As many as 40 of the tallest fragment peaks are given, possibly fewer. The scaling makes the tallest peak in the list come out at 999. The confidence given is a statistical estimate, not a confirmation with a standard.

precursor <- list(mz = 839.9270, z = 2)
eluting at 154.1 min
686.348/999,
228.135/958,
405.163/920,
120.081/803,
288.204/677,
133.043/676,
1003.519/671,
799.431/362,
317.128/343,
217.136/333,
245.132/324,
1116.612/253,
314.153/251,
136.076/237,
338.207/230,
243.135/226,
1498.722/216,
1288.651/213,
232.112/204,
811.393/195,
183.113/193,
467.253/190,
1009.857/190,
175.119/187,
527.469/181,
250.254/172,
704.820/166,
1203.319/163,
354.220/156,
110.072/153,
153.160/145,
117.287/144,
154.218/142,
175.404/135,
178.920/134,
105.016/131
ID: INYGDLGFLGPEDLR (confidence 0.99)
Modified residues: none | Molecular formula: C76H115N19O24 | Monoisotopic mass: 1677.8362 Da | Backbone bonds with an ion: 8 of 14 | From protein: Hypoxia up-regulated protein 1 (HYOU1, Q9Y4L1) | Residues: 495-509 | Taxon: Homo sapiens | Termini: one end was not made by the enzyme | Order taken from the database: I1-N2, G4-D5, G7-F8, G10-D13
Peak identities: 120.08 immonium F; 136.08 immonium Y; 175.12 y1+; 228.14 b2+; 288.20 y2+; 686.35 y6+; 799.43 y7+; 1003.52 y9+; 1116.61 y10+; 1288.65 y12+

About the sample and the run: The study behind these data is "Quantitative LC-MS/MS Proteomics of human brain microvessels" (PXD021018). In terms of species, the sample is from Homo sapiens. Experimental condition: material: brain microvessels; extract: tryptic peptides (FASP). The digesting enzyme was trypsin. Instrument used: Q Exactive HF. Fragmentation used: HCD.